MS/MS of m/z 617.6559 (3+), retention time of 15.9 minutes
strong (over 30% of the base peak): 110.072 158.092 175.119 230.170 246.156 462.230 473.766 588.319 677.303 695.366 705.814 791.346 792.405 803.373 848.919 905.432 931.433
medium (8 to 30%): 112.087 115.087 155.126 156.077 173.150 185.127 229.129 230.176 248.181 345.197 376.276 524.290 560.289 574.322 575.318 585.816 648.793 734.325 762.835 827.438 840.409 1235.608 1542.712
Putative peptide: [+229.1629]-DK[+229.1629]EDTQVDSEAR
Certainty: 99%
Elemental formula: C70[13C]8H129N19[15N]2O30 | Calculated monoisotopic mass: 1849.9423 Da | Error: +1.9 ppm | Backbone bonds with an ion: 7 of 11 | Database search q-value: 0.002 | Protein: Neural cell adhesion molecule L1 (L1CAM, P32004) | Measured neutral mass: 1849.946 Da | Order taken from the database: K2-D4, V7-D8, S9-E10
Ion assignments:
y2: 246.156
b4++: 473.766
tag ion: 230.170
y4: 462.230
y1: 175.119
b6++: 588.319
b8++: 695.366
y8: 905.432
y1-NH3: 158.092
b1: 345.197
y2-NH3: 229.129
b5++: 524.290
Imm-R-NH3: 112.087

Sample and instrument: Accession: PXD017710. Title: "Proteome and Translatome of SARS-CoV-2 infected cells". Species sampled: Homo sapiens. Recorded for this sample: run type: fraction series; material: cells; fraction: 1. Enzyme used for proteolysis: trypsin. How were the spectra acquired? On Q Exactive HF, using HCD.